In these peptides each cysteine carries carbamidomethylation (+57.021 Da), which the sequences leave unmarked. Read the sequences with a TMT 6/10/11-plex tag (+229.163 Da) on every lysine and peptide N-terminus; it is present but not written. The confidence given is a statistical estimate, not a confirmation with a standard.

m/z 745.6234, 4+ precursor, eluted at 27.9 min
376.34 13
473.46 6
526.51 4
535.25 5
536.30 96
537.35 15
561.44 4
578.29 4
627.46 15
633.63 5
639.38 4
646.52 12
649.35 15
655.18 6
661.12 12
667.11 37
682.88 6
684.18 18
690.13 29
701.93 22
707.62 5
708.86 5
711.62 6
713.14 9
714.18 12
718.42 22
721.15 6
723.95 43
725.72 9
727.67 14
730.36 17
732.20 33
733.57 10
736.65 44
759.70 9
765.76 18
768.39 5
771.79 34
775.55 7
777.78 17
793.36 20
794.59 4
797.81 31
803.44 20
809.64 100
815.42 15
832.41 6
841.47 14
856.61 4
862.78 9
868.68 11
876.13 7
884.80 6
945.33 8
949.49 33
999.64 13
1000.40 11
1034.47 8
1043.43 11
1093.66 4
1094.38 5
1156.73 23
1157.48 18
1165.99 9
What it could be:
1) DKTGTDSNSTESSETSTGSLCK	0.99
Molecular formula: C111[13C]12H206N29[15N]3O50S; Mass error: +1.7 ppm; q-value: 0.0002; Protein match: Formin-binding protein 4 (FNBP4, Q8N3X1); Position in protein: 653-674; Taxon: Homo sapiens
Ion assignments:
mz,ion
376.34,y1
536.30,y2
537.35,y2 isotope
639.38,b8 2+
649.35,y3
682.88,b9 2+
718.42,y4-H2O
733.57,b10 2+
775.55,a3
793.36,y5
797.81,b11 2+
803.44,b3
841.47,b12 2+
884.80,b13 2+
949.49,b14 2+
1034.47,b16-H2O 2+
1043.43,b16 2+
1157.48,b19-NH3 2+ or b19-H2O 2+
1165.99,b19 2+

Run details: Sample source (organism): Homo sapiens. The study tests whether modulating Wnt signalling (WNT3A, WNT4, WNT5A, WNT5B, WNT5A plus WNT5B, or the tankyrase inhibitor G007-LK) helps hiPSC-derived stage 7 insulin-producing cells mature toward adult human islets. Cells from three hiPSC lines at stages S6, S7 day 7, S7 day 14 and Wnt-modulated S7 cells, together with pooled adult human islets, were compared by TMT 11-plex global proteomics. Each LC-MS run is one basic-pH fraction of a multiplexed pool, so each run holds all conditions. Cleaved with trypsin. Acquisition details: instrument Orbitrap Fusion, fragmentation CID. Fragment m/z values are accurate only to about 0.5.